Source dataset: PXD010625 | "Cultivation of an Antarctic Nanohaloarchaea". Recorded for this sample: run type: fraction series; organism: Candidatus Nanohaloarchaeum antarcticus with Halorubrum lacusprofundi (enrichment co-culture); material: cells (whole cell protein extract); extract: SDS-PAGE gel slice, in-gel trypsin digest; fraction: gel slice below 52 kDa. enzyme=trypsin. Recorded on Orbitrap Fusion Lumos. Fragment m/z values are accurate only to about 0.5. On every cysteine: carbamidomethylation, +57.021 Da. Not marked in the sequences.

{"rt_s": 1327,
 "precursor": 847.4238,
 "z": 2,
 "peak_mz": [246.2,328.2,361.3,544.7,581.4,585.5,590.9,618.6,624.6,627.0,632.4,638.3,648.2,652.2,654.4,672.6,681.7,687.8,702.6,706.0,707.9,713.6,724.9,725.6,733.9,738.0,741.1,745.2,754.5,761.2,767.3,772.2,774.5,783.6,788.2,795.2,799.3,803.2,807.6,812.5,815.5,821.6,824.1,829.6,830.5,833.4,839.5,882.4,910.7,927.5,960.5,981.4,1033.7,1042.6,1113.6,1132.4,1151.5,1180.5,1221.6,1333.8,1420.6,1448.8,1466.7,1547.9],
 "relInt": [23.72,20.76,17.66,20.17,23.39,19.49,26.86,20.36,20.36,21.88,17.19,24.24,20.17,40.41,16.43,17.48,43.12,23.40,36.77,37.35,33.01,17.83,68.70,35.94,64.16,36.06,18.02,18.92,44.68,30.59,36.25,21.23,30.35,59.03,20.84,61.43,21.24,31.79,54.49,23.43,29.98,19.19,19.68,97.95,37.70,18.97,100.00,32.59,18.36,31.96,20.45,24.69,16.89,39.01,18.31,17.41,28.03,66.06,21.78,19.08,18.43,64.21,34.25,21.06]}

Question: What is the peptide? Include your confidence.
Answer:
* KVGGENKVDDAGYDVK, 99%

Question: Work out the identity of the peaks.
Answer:
246.2  y2
361.3  y3
581.4  y5
585.5  b6
713.6  b7
724.9  b14²⁺ or y14-H2O²⁺
733.9  y14²⁺
767.3  y7
774.5  b15²⁺ or y15-H2O²⁺
783.6  y15²⁺
812.5  b8
882.4  y8
927.5  b9
981.4  y9
1042.6  b10
1113.6  b11
1333.8  b13
1448.8  b14
1466.7  y14
1547.9  b15

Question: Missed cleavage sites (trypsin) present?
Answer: n = 2; after K1 and K7.

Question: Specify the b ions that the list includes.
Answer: b6, b7, b8, b9, b10, b11, b13, b14 and b15.